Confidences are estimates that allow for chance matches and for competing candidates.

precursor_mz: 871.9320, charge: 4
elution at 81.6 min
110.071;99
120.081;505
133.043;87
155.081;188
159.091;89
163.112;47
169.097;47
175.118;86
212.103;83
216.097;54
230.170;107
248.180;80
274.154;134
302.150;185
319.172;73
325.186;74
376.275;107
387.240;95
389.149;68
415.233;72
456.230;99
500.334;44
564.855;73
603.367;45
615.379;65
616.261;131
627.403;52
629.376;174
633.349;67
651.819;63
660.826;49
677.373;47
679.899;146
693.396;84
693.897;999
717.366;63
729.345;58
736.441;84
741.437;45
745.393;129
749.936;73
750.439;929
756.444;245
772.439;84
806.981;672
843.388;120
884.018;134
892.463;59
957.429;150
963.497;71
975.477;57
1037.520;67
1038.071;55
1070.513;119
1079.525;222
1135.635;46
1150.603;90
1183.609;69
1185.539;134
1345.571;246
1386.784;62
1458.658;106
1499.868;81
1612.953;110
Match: TK[+229.1629]GSPC[+57.0215]DPTFILSC[+57.0215]APC[+57.0215]NVIC[+57.0215]SIIFQNR (90%)
Intensity explained: 14%
Bond coverage: 8 of 27
Species: Mus musculus
Measured neutral mass: 3483.699 Da
Fragment ions:
  120.081 imm(F)
  133.043 imm(C(cam))
  175.118 y1
  230.170 whole tag
  603.367 b4
  651.819 b10-18^2
  660.826 b10^2
  677.373 y5
  717.366 b11^2
  975.477 b7
  1037.520 y8
  1150.603 y9

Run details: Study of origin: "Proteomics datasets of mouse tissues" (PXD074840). The sample was prepared from Mus musculus. Experimental condition: strain: C57BL/6N; sex: male and female mixed in TMT set. The peptides result from digestion with trypsin. Precursors were fragmented using HCD; instrument: Orbitrap Exploris 240.